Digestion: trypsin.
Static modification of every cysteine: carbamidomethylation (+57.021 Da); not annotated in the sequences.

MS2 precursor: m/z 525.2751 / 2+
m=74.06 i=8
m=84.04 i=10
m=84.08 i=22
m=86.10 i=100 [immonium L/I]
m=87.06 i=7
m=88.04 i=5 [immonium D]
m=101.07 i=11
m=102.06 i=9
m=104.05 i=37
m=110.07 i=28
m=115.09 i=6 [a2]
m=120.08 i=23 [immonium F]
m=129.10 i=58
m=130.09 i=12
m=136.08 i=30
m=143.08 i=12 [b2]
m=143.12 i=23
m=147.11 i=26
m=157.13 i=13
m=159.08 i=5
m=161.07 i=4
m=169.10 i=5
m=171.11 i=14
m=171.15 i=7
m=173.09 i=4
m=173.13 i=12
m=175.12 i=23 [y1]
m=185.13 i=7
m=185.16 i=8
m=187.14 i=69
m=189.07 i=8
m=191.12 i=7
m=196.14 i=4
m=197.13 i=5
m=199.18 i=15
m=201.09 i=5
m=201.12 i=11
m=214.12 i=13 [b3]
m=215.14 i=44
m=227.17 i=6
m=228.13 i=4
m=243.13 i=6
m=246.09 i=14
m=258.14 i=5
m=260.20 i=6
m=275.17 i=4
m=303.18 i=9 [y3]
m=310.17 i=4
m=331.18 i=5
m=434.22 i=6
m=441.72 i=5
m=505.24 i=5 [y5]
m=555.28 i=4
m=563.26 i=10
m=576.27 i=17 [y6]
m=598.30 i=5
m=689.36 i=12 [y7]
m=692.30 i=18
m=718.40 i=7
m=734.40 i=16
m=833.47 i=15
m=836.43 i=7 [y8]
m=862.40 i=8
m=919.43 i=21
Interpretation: AAAFLASDGAR - very high, 99%
Formula: C45H72N14O15; Calculated monoisotopic mass: 1048.5302 Da; Precursor mass error: +5.2 ppm; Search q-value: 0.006; Residues the ladder does not order: S7-D8, G9-A10
Further peaks fit a co-eluting peptide: MGGLEEMQR (2+, m/z 525.74): 189.07 (b2) | 246.09 (b3) | 434.22 (y3) | 563.26 (y4) | 692.30 (y5) | 919.43 (y8)